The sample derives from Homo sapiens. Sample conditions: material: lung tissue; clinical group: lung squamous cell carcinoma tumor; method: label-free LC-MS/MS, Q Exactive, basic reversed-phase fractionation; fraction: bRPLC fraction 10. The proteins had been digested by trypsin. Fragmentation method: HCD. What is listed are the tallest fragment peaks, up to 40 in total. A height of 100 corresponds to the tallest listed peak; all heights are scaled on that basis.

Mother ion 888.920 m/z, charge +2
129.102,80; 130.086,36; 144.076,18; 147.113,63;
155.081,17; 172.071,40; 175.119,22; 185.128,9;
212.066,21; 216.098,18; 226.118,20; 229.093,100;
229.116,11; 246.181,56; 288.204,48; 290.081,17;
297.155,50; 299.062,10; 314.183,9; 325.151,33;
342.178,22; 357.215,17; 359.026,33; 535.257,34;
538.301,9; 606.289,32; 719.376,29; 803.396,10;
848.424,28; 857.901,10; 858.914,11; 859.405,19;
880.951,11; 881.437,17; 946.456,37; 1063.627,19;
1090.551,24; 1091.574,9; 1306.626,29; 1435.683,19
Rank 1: (carb)-QGLETDNKELAC(cam)EVK
Assignment confidence: 90%
Also possible: none
PTMs: carbamylation on the N-terminus and carbamidomethylation on C12
Calculated mass: 1775.8360 Da
Bonds covered: 11 of 14
Residues the ladder does not order: T5-D6, N7-K8, C12-E13
Peak identities: 129.102: y1-H2O, 130.086: y1-NH3, 144.076: a1, 147.113: y1, 172.071: b1, 185.128: int. LA, 212.066: b2-NH3, 229.093: b2, 246.181: y2, 290.081: int. C(cam)E, 314.183: a3, 325.151: b3-NH3, 342.178: b3, 357.215: y3-H2O, 535.257: y4, 606.289: y5, 719.376: y6, 803.396: y14++, 848.424: y7, 1090.551: y9, 1306.626: y11, 1435.683: y12